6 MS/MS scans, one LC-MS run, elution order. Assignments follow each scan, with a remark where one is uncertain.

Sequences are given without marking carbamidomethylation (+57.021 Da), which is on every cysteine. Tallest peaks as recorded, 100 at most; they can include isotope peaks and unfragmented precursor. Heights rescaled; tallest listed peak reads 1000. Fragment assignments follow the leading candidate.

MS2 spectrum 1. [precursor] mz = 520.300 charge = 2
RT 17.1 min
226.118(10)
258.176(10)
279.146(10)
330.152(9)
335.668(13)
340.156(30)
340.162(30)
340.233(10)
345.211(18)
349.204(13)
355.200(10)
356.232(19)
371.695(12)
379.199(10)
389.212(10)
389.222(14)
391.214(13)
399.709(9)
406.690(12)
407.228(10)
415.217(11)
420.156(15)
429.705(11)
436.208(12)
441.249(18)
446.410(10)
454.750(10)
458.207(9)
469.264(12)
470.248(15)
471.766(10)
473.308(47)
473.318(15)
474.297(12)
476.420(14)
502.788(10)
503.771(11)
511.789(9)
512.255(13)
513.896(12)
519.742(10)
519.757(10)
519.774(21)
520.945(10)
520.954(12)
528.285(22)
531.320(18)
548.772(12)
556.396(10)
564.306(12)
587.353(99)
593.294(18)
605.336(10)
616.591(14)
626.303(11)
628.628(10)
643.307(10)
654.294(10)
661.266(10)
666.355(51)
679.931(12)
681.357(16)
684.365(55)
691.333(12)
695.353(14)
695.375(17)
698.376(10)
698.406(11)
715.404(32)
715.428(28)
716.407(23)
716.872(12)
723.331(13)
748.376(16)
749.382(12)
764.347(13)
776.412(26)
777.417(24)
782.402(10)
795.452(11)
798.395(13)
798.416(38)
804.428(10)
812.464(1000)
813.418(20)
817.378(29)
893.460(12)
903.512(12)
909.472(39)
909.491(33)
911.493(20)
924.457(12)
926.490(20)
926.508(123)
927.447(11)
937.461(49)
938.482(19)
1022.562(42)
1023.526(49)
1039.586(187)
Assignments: 473.31 (y4), 587.35 (y5), 715.40 (y6), 812.46 (y7), 926.51 (y8), 349.20 (y6-H2O(2+)), 909.47 (y8-NH3), 454.75 (y8-H2O(2+)), 511.79 (precursor-NH3(2+)), 1039.59 (precursor), 226.12 (internal PQ), 340.16 (internal NPQ), 441.25 (internal NPTK), 666.36 (internal PQNPTK), 716.41 (y6 M+1)
Top candidate: INPQNPTKK [fairly confident, 90%]
Modified residues: none
Matched intensity: 56%
Stretches of unproven order: P6-K9

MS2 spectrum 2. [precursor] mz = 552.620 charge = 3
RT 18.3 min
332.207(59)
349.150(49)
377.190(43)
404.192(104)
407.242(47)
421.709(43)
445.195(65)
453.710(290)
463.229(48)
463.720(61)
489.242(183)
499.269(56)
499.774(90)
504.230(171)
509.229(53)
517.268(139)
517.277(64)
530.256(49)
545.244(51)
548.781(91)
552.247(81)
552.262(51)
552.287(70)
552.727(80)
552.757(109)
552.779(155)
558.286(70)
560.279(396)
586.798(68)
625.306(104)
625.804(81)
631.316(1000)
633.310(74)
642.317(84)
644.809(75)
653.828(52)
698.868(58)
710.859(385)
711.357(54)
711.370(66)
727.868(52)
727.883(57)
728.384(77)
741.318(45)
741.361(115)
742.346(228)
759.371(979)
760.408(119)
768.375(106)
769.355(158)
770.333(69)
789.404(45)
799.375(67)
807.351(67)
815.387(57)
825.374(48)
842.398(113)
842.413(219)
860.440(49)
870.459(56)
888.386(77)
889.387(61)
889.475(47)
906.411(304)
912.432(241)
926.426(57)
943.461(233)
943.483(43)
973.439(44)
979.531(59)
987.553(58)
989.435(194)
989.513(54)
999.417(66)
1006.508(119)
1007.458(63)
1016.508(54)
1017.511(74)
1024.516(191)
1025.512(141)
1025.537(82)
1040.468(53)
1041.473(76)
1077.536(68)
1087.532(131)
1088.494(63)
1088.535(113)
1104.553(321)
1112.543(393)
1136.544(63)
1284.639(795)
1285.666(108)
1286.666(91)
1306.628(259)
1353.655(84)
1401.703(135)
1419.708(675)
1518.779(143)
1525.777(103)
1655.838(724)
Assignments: none made
Top candidate: unknown

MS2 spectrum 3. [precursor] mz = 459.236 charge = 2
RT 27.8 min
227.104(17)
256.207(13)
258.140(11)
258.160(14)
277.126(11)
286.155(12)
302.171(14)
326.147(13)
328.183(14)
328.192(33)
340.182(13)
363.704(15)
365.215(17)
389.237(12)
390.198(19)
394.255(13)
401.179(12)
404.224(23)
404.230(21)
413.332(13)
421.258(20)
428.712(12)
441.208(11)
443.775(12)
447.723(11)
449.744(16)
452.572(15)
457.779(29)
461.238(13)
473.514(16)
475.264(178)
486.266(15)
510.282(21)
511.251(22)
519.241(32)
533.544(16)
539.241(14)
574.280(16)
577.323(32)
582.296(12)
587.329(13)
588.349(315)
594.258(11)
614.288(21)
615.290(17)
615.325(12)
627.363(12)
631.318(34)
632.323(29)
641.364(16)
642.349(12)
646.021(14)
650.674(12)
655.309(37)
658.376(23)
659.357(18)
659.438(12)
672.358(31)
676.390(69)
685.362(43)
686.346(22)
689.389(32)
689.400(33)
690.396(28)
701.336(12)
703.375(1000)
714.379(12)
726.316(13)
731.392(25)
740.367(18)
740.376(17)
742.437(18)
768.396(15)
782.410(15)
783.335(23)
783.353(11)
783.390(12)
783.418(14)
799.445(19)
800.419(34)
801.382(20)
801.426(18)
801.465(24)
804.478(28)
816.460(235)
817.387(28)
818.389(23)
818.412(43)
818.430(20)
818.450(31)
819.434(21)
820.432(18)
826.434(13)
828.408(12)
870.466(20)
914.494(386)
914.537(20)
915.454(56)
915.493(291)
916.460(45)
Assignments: none made
Top candidate: none found

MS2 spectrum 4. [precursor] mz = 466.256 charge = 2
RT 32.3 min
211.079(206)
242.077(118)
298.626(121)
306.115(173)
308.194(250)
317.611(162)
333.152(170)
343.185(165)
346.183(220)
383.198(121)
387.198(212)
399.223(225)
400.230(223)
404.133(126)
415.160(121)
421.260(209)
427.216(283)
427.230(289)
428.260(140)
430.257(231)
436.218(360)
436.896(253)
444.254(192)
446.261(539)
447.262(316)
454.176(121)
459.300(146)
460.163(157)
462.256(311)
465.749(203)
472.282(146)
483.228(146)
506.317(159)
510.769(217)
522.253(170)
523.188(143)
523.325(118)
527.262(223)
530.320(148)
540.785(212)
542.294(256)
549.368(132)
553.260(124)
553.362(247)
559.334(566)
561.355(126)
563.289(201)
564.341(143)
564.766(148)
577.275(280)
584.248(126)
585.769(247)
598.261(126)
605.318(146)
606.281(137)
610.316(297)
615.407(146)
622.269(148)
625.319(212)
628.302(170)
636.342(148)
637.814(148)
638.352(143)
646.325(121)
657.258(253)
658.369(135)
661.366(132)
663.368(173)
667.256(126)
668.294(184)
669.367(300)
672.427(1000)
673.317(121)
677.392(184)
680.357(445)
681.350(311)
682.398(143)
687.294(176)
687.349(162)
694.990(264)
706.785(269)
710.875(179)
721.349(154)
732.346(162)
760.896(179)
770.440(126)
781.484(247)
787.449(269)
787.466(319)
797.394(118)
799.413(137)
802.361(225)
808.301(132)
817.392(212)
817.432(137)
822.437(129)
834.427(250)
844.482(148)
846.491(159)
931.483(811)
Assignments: 446.26 (y4), 672.43 (y6), 787.45 (y7), 844.48 (y8), 770.44 (y7-NH3), 242.08 (b3-H2O), 638.35 (b7-H2O), 447.26 (y4 M+1)
Top candidate: SGDIIGLEK [leaning, 65%]

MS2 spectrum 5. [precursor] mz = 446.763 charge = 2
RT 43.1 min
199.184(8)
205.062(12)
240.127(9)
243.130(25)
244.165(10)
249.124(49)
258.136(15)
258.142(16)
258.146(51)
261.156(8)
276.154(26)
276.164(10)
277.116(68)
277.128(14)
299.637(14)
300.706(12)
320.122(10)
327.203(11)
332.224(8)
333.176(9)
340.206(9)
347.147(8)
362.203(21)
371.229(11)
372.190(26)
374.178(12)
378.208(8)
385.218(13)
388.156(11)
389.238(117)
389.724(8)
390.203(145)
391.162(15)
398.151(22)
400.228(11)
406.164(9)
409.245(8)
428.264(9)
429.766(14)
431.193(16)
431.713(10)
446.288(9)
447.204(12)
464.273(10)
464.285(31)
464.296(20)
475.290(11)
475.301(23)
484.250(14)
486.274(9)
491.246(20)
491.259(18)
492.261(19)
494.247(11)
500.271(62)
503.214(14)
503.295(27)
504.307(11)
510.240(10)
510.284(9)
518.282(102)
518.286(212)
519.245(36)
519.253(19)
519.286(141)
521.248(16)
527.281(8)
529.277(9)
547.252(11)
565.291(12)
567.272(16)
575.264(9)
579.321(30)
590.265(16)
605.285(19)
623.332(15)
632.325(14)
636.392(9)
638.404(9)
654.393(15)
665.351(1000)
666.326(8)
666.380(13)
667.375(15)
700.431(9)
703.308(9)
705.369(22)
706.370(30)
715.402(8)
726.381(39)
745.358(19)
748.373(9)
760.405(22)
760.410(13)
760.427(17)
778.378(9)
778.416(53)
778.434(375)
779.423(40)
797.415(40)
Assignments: none made
Top candidate: no reliable match

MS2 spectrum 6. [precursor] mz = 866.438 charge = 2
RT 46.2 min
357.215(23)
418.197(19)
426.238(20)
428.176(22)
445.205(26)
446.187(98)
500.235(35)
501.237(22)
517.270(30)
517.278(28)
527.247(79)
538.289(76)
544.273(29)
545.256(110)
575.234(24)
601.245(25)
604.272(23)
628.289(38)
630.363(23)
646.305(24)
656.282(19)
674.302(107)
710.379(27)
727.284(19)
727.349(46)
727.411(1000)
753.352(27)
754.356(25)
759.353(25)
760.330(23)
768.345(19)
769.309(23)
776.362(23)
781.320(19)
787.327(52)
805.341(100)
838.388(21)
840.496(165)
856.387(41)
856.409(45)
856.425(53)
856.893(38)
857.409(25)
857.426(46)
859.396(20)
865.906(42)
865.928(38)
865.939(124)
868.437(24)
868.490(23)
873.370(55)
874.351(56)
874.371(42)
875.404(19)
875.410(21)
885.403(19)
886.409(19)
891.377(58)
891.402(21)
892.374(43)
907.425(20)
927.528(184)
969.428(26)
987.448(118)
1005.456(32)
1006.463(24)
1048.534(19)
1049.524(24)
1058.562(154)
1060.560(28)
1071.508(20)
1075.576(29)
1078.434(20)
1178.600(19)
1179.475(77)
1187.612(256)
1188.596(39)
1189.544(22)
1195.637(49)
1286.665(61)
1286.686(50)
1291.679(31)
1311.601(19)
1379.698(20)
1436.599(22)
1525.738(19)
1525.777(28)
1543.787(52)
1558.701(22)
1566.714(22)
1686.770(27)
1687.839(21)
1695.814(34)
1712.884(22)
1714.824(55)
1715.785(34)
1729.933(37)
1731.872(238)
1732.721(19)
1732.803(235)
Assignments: none made
Top candidate: no peptide assigned
Some peaks fit a peptide that may have been co-isolated: TSQQVEMSIPINDLR/2 at m/z 865.94, with 445.21 (b4), 517.27 (y4), 544.27 (b5), 727.41 (y6), 840.50 (y7), 927.53 (y8), 1058.56 (y9), 1187.61 (y10), 1286.69 (y11)

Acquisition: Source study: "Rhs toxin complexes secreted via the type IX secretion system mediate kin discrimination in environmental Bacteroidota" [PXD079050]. The sample was sourced from Chryseobacterium nematophagum. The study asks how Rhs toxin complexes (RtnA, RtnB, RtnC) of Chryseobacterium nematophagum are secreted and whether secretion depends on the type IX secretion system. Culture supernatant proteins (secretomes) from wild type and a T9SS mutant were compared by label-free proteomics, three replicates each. Sample conditions: material: culture supernatant (secreted proteins); time: overnight culture; extract: TCA precipitation. Digestion of the proteins employed trypsin. The mass spectrometer used for acquisition was timsTOF HT.